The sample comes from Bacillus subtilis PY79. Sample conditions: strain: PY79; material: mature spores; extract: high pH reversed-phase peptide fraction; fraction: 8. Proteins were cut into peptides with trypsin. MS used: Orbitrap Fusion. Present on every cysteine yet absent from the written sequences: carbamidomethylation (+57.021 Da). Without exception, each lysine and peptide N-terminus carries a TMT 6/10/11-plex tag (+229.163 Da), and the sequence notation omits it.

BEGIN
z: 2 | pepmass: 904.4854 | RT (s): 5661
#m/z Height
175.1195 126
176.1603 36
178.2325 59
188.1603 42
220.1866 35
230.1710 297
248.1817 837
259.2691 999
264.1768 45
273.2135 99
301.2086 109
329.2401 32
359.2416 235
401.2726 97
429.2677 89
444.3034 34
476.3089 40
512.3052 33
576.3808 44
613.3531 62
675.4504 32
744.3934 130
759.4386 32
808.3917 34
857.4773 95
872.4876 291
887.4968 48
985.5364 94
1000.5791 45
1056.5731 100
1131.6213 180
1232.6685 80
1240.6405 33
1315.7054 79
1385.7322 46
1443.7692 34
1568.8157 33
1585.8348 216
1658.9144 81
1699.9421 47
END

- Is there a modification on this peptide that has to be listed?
  Yes, the peptide bears oxidation on M3.

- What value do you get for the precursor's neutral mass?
  Mass (neutral) 1806.956 Da, computed as (m/z − 1.00728) × 2.

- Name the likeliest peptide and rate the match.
  AQM[Oxidation]TMIQAITDALR (0.99)

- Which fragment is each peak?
  175.1195 y1
359.2416 y3
759.4386 y7
887.4968 y8
1000.5791 y9
1131.6213 y10
1232.6685 y11
301.2086 b1
429.2677 b2
808.3917 b5
1315.7054 y12-CH4SO
1443.7692 y13-CH4SO
512.3052 b3-CH4SO
613.3531 b4-CH4SO
744.3934 b5-CH4SO
857.4773 b6-CH4SO
985.5364 b7-CH4SO
1056.5731 b8-CH4SO
1385.7322 b11-CH4SO
273.2135 a1
401.2726 a2
872.4876 precursor-CH4SO²⁺
230.1710 intact tag

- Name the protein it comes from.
  Pyruvate dehydrogenase E1 component subunit beta (pdhB, P21882), residues 2 to 15.